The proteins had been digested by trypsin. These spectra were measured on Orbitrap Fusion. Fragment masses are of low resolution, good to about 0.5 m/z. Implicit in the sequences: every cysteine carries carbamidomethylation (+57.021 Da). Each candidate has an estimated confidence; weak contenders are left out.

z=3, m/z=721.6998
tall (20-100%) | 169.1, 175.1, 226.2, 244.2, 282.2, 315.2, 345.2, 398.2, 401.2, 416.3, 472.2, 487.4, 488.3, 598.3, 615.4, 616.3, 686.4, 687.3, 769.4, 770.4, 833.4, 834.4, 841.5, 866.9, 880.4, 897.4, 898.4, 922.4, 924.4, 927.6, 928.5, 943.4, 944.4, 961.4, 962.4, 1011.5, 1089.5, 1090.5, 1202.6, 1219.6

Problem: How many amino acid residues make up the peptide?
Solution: Residues: 20.

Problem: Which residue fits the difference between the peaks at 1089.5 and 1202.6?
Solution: Spacing 113.1 -> leucine or isoleucine (L/I), residue mass 113.1.

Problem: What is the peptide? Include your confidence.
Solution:
1. DKAPTAQETFLQM(+15.99)AQAAGLR (near certain, 99%)

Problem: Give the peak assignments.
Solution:
175.1 y(1)
226.2 b(2)-H2O
244.2 b(2) or y(5)++
315.2 b(3)
345.2 y(3)
398.2 y(4)-H2O
416.3 y(4)
472.2 b(9)++ or y(9)-H2O++
487.4 y(5)
488.3 y(5) iso1
598.3 y(6)-NH3
615.4 y(6)
616.3 y(6) iso1
686.4 y(7)
687.3 y(7) iso1
833.4 y(8)
834.4 y(8) iso1
841.5 b(8)
924.4 b(9)-H2O
943.4 y(9)-H2O
944.4 y(9)-NH3
961.4 y(9)
962.4 y(9) iso1
1089.5 b(10)
1202.6 b(11)

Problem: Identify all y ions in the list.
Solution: y1, y3, y4, y5, y6, y7, y8 and y9.

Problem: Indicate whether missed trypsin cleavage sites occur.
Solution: Uncut after K2; total 1.

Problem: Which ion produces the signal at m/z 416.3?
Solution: The ion y(4) accounts for m/z 416.3: the last 4 residues (AGLR), charge 1+.